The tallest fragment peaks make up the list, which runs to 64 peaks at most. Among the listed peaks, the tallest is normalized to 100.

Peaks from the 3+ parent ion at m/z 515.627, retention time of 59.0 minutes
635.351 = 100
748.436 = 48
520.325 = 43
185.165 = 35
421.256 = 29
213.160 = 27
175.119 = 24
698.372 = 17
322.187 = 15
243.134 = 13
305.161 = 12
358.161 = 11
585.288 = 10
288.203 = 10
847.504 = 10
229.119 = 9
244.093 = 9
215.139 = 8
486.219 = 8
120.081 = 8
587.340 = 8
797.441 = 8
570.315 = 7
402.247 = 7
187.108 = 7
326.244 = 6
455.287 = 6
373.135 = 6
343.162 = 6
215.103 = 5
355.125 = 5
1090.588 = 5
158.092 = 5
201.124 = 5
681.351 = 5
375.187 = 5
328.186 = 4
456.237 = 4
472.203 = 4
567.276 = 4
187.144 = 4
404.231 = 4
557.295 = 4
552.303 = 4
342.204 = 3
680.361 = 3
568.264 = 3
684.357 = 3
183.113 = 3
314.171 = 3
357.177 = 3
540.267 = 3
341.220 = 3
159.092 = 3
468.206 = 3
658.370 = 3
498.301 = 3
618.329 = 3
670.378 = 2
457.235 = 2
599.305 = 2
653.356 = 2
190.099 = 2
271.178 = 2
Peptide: LVLEDQVIDVVFR
Posterior probability: 99%
Lower-ranked matches: none
Matched intensity: 85% | Backbone bonds with an ion: 11 of 12 | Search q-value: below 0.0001 | Organism: Frankia alni | Observed mass: 1543.859 Da
Interpreted peaks:
175.119,y1
322.187,y2
421.256,y3
520.325,y4
635.351,y5
748.436,y6
847.504,y7
1090.588,y9
213.160,b2
326.244,b3
455.287,b4
570.315,b5
698.372,b6
797.441,b7
158.092,y1-NH3
305.161,y2-NH3
404.231,y3-NH3
618.329,y5-NH3
552.303,b5-H2O
680.361,b6-H2O
681.351,b6-NH3
185.165,a2
670.378,a6
187.108,DV-CO internal
201.124,ID-CO internal
215.103,DV internal
215.139,LE-CO internal
229.119,ID internal
243.134,LE internal
244.093,DQ internal
314.171,DVV internal
328.186,VID internal
341.220,QVI internal
342.204,VLE internal
343.162,DQV internal
355.125,EDQ-H2O internal
358.161,LED internal
373.135,EDQ internal
472.203,EDQV internal
486.219,LEDQ internal
120.081,immonium F

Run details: Taxonomy: Frankia alni ACN14a. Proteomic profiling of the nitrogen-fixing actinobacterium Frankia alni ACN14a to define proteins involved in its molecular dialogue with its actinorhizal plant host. Conditions of this sample: strain: ACN14a. The peptides come from proteins digested with trypsin. The mass spectrometer used for acquisition was Q Exactive.